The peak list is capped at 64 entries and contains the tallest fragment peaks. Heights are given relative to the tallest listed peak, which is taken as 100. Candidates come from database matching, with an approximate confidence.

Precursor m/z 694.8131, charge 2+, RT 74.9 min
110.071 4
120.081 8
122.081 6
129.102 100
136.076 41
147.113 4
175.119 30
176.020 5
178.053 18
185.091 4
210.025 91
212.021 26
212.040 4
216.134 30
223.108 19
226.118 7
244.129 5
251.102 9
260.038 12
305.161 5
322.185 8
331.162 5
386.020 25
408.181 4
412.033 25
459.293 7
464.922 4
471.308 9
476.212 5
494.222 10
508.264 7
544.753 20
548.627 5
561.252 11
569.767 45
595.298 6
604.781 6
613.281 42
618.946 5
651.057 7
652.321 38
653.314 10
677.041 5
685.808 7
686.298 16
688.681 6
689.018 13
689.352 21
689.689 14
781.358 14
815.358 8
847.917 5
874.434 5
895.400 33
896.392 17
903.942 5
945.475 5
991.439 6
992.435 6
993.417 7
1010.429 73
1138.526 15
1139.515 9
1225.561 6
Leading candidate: YSKDNEGSWFR 99%
Precursor mass error: -2.9 ppm; Intensity explained: 48%; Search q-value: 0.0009; From protein: Protein NipSnap homolog 1 (NIPSNAP1, Q9BPW8); Protein positions: 35-45; Neutral mass: 1387.612 Da
Fragment annotation:
110.071 4 ?
120.081 8 imm(F)
122.081 6 ?
129.102 100 ?
136.076 41 imm(Y)
147.113 4 ?
175.119 30 y1
176.020 5 ?
178.053 18 ?
185.091 4 ?
210.025 91 ?
212.021 26 ?
212.040 4 ?
216.134 30 int(SK)
223.108 19 a2
226.118 7 ?
244.129 5 int(KD)
251.102 9 b2
260.038 12 ?
305.161 5 y2-NH3
322.185 8 y2
331.162 5 int(SKD)
386.020 25 ?
408.181 4 ?
412.033 25 ?
459.293 7 ?
464.922 4 ?
471.308 9 ?
476.212 5 b4-H2O
494.222 10 b4
508.264 7 y3
544.753 20 ?
548.627 5 ?
561.252 11 y9-NH3²⁺
569.767 45 y9²⁺
595.298 6 y4
604.781 6 ?
613.281 42 y10²⁺
618.946 5 ?
651.057 7 ?
652.321 38 y5
653.314 10 ?
677.041 5 ?
685.808 7 precursor-H2O²⁺
686.298 16 precursor-NH3²⁺
688.681 6 ?
689.018 13 ?
689.352 21 ?
689.689 14 ?
781.358 14 y6
815.358 8 ?
847.917 5 ?
874.434 5 ?
895.400 33 y7
896.392 17 ?
903.942 5 ?
945.475 5 ?
991.439 6 ?
992.435 6 ?
993.417 7 y8-NH3
1010.429 73 y8
1138.526 15 y9
1139.515 9 ?
1225.561 6 y10

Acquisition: Species in the dataset: Homo sapiens and Mus musculus. The protease used was trypsin. MS/MS acquired on Q Exactive.